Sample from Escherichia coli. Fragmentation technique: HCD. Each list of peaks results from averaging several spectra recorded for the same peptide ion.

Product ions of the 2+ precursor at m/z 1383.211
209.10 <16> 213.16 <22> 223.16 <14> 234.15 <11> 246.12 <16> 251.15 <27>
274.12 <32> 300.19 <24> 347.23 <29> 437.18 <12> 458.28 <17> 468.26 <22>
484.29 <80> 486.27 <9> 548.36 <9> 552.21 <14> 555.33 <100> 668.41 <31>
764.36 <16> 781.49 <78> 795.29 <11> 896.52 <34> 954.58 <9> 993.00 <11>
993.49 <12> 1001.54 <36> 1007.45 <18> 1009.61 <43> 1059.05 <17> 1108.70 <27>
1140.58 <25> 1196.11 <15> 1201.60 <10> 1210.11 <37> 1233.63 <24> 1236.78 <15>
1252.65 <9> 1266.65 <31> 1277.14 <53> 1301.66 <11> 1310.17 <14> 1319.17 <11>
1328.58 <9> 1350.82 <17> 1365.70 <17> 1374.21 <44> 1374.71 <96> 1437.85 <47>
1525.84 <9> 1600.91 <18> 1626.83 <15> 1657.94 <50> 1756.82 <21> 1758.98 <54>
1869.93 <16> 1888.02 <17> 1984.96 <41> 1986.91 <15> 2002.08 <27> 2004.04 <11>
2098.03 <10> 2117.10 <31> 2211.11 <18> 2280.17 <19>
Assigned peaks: internal-AH at 209.10; b2 at 213.16; internal-HI-CO at 223.16; y2 at 234.15; internal-SW-CO at 246.12; internal-HI at 251.15; internal-SW at 274.12; b3 at 300.19; y3 at 347.23; internal-SWY at 437.18; a4 at 458.28; b4-H2O at 468.26; y4 at 484.29; b4 at 486.27; internal-SWYD at 552.21; y5 at 555.33; y6 at 668.41; b6 at 764.36; y7 at 781.49; y8 at 896.52; y18 2+ at 1001.54; b8 at 1007.45; y9 at 1009.61; y19 2+ at 1059.05; y20 2+ at 1140.58; b21-NH3 2+ at 1201.60; b21 2+ at 1210.11; y21 2+ at 1233.63; y11 at 1236.78; b22 2+ at 1266.65; y22 2+ at 1277.14; b23-NH3 2+ at 1301.66; b23 2+ at 1310.17; b11 at 1328.58; y12 at 1350.82; prec-H2O 2+ at 1374.21; prec-NH3 2+ at 1374.71; y13 at 1437.85; y14 at 1600.91; y15 at 1657.94; b15 at 1756.82; y16 at 1758.98; b16 at 1869.93; y17 at 1888.02; b17 at 1984.96; y18 at 2002.08; b18 at 2098.03; y19 at 2117.10; b19 at 2211.11; y20 at 2280.17
Assignment: LVSWYDNETGYSNKVLDLIAHISK
Assignment confidence: secure
Formula: C126H193N31O39
Intensity explained: 89%
Backbone bonds with an ion: 21 of 23